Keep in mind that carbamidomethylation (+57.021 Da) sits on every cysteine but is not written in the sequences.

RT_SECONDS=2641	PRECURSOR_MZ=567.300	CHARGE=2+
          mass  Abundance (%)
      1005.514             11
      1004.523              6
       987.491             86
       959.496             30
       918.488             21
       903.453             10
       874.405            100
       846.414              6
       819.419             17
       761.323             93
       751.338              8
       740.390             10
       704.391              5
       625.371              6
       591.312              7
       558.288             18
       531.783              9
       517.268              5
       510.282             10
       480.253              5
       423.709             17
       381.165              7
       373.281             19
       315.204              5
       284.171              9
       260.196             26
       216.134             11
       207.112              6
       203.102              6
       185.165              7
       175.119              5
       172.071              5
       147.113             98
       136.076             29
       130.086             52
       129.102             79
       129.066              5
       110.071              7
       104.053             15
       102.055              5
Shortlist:
  AGMTREDLLK - 0.99
Calculated monoisotopic mass: 1132.5910 Da
Cleavages seen: 5 of 9
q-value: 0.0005
Residues whose order the peaks leave open: M3-D7
Interpreted peaks: 874.405 -> b8+, 147.113 -> y1+, 761.323 -> b7+, 987.491 -> b9+, 129.102 -> y1-H2O+, 130.086 -> y1-NH3+, 260.196 -> y2+, 373.281 -> y3+, 104.053 -> imm(M), 531.783 -> y9++, 381.165 -> b7++, 846.414 -> a8+, 129.066 -> b2+, 102.055 -> imm(E)
Further peaks fit a co-eluting peptide: SKVDLLESSR [z=2] - 175.119 -> y1+, 216.134 -> b2+, 315.204 -> b3+, 591.312 -> y5+, 704.391 -> y6+, 819.419 -> y7+, 918.488 -> y8+, 959.496 -> b9+

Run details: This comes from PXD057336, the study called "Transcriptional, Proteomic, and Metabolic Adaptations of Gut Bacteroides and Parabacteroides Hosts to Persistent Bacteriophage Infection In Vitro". The digest was prepared with trypsin. MS/MS on Orbitrap Exploris 480, fragmentation by HCD.